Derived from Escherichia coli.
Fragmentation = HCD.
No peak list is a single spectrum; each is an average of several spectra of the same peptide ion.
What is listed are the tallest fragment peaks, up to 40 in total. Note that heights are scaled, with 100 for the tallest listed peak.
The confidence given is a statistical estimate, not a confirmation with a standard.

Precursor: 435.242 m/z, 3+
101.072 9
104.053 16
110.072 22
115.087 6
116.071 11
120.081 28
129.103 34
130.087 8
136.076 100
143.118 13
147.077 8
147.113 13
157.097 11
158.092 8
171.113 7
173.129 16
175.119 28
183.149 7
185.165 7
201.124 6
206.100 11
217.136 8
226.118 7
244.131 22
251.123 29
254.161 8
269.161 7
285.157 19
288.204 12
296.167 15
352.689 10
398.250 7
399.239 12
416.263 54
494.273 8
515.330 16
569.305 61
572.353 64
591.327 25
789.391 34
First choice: PRLSDYGVQLR, firm, 99%
Mods: none
Elemental formula: C57H94N18O17
Backbone bonds with an ion: 7 of 10
Protein's organism: Escherichia coli
Stretches of unproven order: P1-R2, L3-D5
Matched peaks: 101.07 [imm(Q)], 129.10 [int GV-CO], 136.08 [imm(Y)], 157.10 [int GV], 158.09 [y1-NH3], 173.13 [int LS-CO], 175.12 [y1], 201.12 [int LS], 254.16 [b2], 285.16 [b5++], 288.20 [y2], 398.25 [y3-H2O], 399.24 [y3-NH3], 416.26 [y3], 515.33 [y4], 569.31 [b5], 572.35 [y5], 789.39 [b7]